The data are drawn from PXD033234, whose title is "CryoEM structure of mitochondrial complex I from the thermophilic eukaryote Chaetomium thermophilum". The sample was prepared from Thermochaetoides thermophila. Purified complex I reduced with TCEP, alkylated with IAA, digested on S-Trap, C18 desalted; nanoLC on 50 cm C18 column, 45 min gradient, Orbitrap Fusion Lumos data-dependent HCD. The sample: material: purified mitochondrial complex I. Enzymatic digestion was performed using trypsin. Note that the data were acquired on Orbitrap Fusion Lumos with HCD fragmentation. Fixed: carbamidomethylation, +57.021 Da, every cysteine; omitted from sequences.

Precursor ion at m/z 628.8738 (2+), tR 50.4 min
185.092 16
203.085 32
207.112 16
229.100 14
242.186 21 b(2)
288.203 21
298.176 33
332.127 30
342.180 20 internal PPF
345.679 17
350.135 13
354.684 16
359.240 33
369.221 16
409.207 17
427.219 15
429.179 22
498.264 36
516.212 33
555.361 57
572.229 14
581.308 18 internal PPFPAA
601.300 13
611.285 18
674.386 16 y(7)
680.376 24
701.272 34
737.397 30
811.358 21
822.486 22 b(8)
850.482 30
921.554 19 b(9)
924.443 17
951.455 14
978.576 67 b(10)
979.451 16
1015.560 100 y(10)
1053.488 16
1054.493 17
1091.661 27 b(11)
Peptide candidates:
* LKPPFPAAVGLF, confident, 99%
Mods: none | Calculated mass: 1255.7329 Da | Error: +0.1 ppm | Backbone bonds with an ion: 6 of 11 | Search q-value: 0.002 | Source protein: NADH dehydrogenase [ubiquinone] flavoprotein 1, mitochondrial (CTHT_0040970, G0SA46) | Taxon: Chaetomium thermophilum | Observed mass: 1255.733 Da